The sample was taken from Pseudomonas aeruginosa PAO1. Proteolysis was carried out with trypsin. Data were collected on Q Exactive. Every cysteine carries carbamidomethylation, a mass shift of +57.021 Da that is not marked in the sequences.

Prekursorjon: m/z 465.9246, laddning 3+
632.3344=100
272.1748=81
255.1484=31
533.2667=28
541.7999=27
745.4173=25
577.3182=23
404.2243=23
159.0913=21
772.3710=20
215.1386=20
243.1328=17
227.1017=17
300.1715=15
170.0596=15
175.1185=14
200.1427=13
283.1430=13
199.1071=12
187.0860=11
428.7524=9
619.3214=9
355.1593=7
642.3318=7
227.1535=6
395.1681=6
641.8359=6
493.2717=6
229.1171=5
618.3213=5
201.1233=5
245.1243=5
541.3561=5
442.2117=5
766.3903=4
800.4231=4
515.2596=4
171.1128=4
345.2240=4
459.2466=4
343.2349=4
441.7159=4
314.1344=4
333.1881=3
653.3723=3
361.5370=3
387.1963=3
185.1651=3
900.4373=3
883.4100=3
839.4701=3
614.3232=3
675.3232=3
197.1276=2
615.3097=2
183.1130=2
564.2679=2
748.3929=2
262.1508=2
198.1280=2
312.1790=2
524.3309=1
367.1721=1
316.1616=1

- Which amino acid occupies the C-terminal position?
  Arginine (R).

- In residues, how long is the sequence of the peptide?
  Length: 12 residues.

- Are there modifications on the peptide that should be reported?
  Negative.

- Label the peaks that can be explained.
  175.1185: y1 | 541.3561: y4 | 428.7524: y7^2 | 493.2717: y8^2 | 541.7999: y9^2 | 361.5370: y9^3 | 577.3182: y10^2 | 641.8359: y11^2 | 243.1328: b2 | 524.3309: y4-17 | 653.3723: y5-17 | 839.4701: y7-17 | 215.1386: a2 | 314.1344: PES internal | 642.3318: y11^2 isotope

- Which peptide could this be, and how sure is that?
  LEAPESVELRPR, probability 99%